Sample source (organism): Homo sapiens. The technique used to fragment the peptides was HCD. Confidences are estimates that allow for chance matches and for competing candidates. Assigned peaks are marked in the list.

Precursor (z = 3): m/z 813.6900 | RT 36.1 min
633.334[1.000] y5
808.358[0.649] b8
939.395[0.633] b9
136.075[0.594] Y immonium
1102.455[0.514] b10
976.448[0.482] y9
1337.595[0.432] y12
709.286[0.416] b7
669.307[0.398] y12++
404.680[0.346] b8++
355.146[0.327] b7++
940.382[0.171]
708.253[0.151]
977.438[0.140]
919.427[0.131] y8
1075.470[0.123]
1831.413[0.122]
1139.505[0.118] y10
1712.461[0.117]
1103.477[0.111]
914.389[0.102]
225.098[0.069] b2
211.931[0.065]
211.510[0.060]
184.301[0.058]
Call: HSSDPNAVMYPTYGNGDPQNFK
Chance of being right: 0.90
PTMs: none; Bond coverage: 9 of 21; Measured neutral mass: 2438.048 Da